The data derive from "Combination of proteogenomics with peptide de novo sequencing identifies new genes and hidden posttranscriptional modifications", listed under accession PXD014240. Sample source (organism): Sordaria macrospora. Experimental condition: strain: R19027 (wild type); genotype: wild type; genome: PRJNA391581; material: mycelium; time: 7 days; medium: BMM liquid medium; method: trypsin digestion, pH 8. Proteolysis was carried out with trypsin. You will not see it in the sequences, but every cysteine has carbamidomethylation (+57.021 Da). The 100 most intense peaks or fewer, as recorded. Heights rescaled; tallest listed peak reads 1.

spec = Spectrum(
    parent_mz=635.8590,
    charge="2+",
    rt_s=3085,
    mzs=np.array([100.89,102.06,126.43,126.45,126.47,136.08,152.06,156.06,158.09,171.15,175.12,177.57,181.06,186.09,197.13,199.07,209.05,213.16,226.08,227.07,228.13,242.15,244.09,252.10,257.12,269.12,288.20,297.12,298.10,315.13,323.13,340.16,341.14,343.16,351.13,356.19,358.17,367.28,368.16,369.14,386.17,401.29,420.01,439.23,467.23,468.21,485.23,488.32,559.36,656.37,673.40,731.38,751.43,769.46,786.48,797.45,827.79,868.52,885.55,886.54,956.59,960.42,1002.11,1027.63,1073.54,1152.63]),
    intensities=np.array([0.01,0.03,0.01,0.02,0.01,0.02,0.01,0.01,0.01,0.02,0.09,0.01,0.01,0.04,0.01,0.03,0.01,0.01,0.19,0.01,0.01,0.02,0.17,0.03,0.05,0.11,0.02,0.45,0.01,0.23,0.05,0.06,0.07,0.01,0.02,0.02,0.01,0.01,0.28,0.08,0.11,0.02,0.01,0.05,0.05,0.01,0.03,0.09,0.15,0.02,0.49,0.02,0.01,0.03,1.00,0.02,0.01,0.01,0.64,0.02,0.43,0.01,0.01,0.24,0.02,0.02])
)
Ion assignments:
y1 +R 175.12
y2 +L 288.20
y3 +I 401.29
y4 +S 488.32
y5 +A 559.36
y6 +N 673.40
y7 +L 786.48
y8 +V 885.55
y9 +A 956.59
y10 +A 1027.63
b2 +EN 244.09
b3 +A 315.13
b4 +A 386.17
b5 +V 485.23
y1-NH3 158.09
y6-NH3 656.37
y7-NH3 769.46
y8-NH3 868.52
b2-H2O 226.08
b2-NH3 227.07
b3-H2O 297.12
b3-NH3 298.10
b4-H2O 368.16
b4-NH3 369.14
b5-H2O 467.23
b5-NH3 468.21
a1 102.06
a4 358.17
internal NA 186.09
internal VL 213.16
internal LN 228.13
internal AAV 242.15
internal NAA 257.12
internal NAAV 356.19
Possible sequences: {"ENAAVLNASILR": "very strong, 99%"}
Mods: none
Chemical formula: C54H95N17O18
Explained intensity: 87%
Backbone bonds with an ion: 10 of 11
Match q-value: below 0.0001
From protein: Hydantoinase (SMACR_01476, A0A8S8ZRW5)
Observed mass: 1269.703 Da
Residues whose order the peaks leave open: E1-N2